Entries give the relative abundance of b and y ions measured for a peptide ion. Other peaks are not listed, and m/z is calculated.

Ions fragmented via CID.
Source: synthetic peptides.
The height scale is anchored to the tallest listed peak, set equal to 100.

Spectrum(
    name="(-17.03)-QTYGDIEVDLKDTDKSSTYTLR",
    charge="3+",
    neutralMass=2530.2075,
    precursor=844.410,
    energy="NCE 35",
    mzs=[288.20, 327.18, 376.15, 389.25, 414.22, 433.17, 478.26, 535.78, 548.20, 552.31, 586.30, 623.30, 643.81, 653.36, 661.28, 680.82, 707.86, 731.34, 740.39, 764.40, 788.85, 790.33, 821.92, 827.43, 852.90, 871.45, 889.39, 896.42, 935.97, 939.93, 955.52, 990.46, 992.52, 1004.42, 1050.03, 1070.55, 1071.99, 1078.54, 1117.50, 1160.07, 1171.60, 1179.06, 1210.59, 1245.60, 1286.62, 1360.63, 1414.72, 1576.70],
    intensities=[2, 2, 7, 5, 2, 7, 9, 3, 26, 7, 15, 4, 13, 9, 16, 5, 10, 12, 14, 43, 9, 13, 30, 49, 2, 48, 6, 4, 100, 6, 13, 4, 47, 3, 15, 9, 7, 27, 2, 3, 6, 3, 2, 2, 5, 7, 3, 3],
    label=["y2", "y5(2+)", "b3", "y3", "y7(2+)", "b4", "y8(2+)", "y9(2+)", "b5", "y4", "y10(2+)", "b11(2+)", "y11(2+)", "y5", "b6", "b12(2+)", "y12(2+)", "b13(2+)", "y6", "y13(2+)", "b14(2+)", "b7", "y14(2+)", "y7", "b15(2+)", "y15(2+)", "b8", "b16(2+)", "y16(2+)", "b17(2+)", "y8", "b18(2+)", "y17(2+)", "b9", "y18(2+)", "y9", "b19(2+)", "y19(2+)", "b10", "y20(2+)", "y10", "b21(2+)", "y21(2+)", "b11", "y11", "b12", "y12", "b14"]
)

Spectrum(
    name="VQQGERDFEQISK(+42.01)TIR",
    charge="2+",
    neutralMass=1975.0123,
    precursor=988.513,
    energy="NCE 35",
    mzs=[288.20, 356.19, 389.25, 413.21, 508.79, 542.26, 559.36, 582.32, 609.28, 639.84, 646.39, 665.82, 698.36, 709.34, 717.89, 759.47, 782.41, 810.92, 813.38, 844.92, 874.95, 887.53, 901.46, 938.98, 960.45, 1016.57, 1089.50, 1163.64, 1217.55, 1278.67, 1330.64, 1417.67, 1434.77, 1587.78, 1688.82, 1801.91],
    intensities=[2, 1, 4, 3, 2, 5, 8, 3, 3, 2, 36, 9, 12, 9, 60, 23, 6, 14, 83, 5, 12, 74, 3, 5, 13, 15, 63, 100, 25, 39, 31, 18, 7, 12, 6, 16],
    label=["y2", "b3", "y3", "b4", "y8(2+)", "b5", "y4", "y9(2+)", "b10(2+)", "y10(2+)", "y5", "b11(2+)", "b6", "b12(2+)", "y11(2+)", "y6", "y12(2+)", "y13(2+)", "b7", "b14(2+)", "y14(2+)", "y7", "b15(2+)", "y15(2+)", "b8", "y8", "b9", "y9", "b10", "y10", "b11", "b12", "y11", "b13", "b14", "b15"]
)

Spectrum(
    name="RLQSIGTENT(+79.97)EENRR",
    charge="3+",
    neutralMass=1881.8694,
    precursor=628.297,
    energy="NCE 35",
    mzs=[223.14, 243.15, 270.19, 287.66, 299.69, 331.22, 352.18, 378.72, 398.25, 442.68, 445.26, 485.28, 499.71, 500.26, 564.23, 574.31, 598.37, 614.75, 643.26, 655.39, 699.80, 703.35, 743.32, 756.44, 807.35, 854.89, 863.89, 884.36, 885.48, 998.41, 999.52, 1127.45, 1180.54, 1309.58, 1438.62],
    intensities=[36, 3, 5, 35, 4, 4, 100, 2, 7, 28, 6, 10, 36, 10, 29, 7, 22, 4, 10, 10, 3, 2, 32, 5, 6, 13, 27, 3, 55, 8, 12, 3, 6, 2, 1],
    label=["y3(2+)", "b4(2+)", "b2", "y4(2+)", "b5(2+)", "y2", "y5(2+)", "b7(2+)", "b3", "y6(2+)", "y3", "b4", "y7(2+)", "b9(2+)", "y8(2+)", "y4", "b5", "y9(2+)", "y10(2+)", "b6", "y11(2+)", "y5", "y12(2+)", "b7", "y13(2+)", "b14(2+)", "y14(2+)", "y6", "b8", "y7", "b9", "y8", "b10", "b11", "b12"]
)

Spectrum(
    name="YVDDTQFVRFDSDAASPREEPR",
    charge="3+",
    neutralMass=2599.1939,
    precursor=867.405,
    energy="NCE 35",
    mzs=[272.17, 471.24, 506.76, 607.79, 738.84, 1035.98, 1100.50, 1165.02, 1213.55, 1386.63, 1588.69],
    intensities=[14, 1, 18, 6, 1, 1, 9, 100, 1, 7, 10],
    label=["y2", "y8(2+)", "y9(2+)", "y11(2+)", "y13(2+)", "b18(2+)", "b19(2+)", "b20(2+)", "b21(2+)", "b11", "b13"]
)

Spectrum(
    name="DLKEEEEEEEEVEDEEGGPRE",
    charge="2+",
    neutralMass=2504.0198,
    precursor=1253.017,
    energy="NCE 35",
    mzs=[401.21, 458.24, 486.26, 515.26, 615.30, 644.30, 744.34, 773.34, 873.38, 888.37, 1002.43, 1017.41, 1101.44, 1116.48, 1131.47, 1138.96, 1179.49, 1195.50, 1245.52, 1260.51, 1374.57, 1389.55, 1488.62, 1503.61, 1617.67, 1632.65, 1732.69, 1761.69, 1861.73, 1890.74, 1990.78],
    intensities=[2, 5, 4, 21, 4, 17, 6, 47, 6, 37, 6, 52, 1, 38, 11, 25, 16, 100, 3, 5, 28, 13, 15, 22, 12, 18, 18, 14, 3, 8, 6],
    label=["y3", "y4", "b4", "y5", "b5", "y6", "b6", "y7", "b7", "y8", "b8", "y9", "b19(2+)", "y10", "b9", "y19(2+)", "b20(2+)", "y20(2+)", "y11", "b10", "y12", "b11", "b12", "y13", "b13", "y14", "b14", "y15", "b15", "y16", "b16"]
)

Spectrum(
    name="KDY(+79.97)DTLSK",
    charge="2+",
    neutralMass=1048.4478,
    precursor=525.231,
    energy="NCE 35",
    mzs=[234.14, 244.13, 347.23, 352.12, 403.67, 408.66, 448.28, 452.18, 461.18, 487.16, 563.30, 602.19, 703.23, 806.33, 816.32, 903.35, 921.36],
    intensities=[41, 8, 9, 1, 2, 3, 100, 7, 5, 17, 5, 84, 11, 25, 53, 41, 91],
    label=["y2", "b2", "y3", "b5(2+)", "y6(2+)", "b6(2+)", "y4", "b7(2+)", "y7(2+)", "b3", "y5", "b4", "b5", "y6", "b6", "b7", "y7"]
)

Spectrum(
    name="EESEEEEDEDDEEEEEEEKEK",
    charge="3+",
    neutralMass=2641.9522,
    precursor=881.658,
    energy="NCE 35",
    mzs=[259.09, 267.15, 276.16, 346.12, 396.19, 404.25, 475.17, 533.29, 589.76, 604.21, 654.28, 662.34, 711.79, 733.25, 769.30, 791.38, 833.83, 862.29, 891.34, 920.42, 955.86, 1020.38, 1084.90, 1149.42, 1184.41, 1192.94, 1666.65],
    intensities=[4, 1, 1, 9, 2, 5, 6, 3, 3, 3, 5, 3, 11, 2, 13, 3, 27, 3, 27, 3, 81, 100, 94, 13, 7, 61, 1],
    label=["b2", "y4(2+)", "y2", "b3", "y6(2+)", "y3", "b4", "y4", "y9(2+)", "b5", "y10(2+)", "y5", "y11(2+)", "b6", "y12(2+)", "y6", "y13(2+)", "b7", "y14(2+)", "y7", "y15(2+)", "y16(2+)", "y17(2+)", "y18(2+)", "b19(2+)", "y19(2+)", "y13"]
)

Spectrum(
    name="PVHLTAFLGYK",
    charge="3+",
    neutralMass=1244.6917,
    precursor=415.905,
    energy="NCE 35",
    mzs=[147.11, 155.59, 197.13, 224.14, 240.64, 274.66, 310.18, 314.18, 334.19, 349.70, 367.20, 383.72, 400.22, 440.26, 447.27, 456.76, 468.77, 480.28, 525.29, 548.32, 550.30, 574.83, 619.36, 627.35, 698.39, 766.42, 799.43, 936.53],
    intensities=[5, 1, 2, 3, 15, 51, 21, 22, 25, 9, 100, 20, 16, 9, 14, 7, 2, 74, 3, 8, 3, 11, 24, 41, 50, 23, 10, 3],
    label=["y1", "y2(2+)", "b2", "b4(2+)", "y4(2+)", "b5(2+)", "y2", "y5(2+)", "b3", "y6(2+)", "y3", "b7(2+)", "y7(2+)", "b8(2+)", "b4", "y8(2+)", "b9(2+)", "y4", "y9(2+)", "b5", "b10(2+)", "y10(2+)", "b6", "y5", "y6", "b7", "y7", "b9"]
)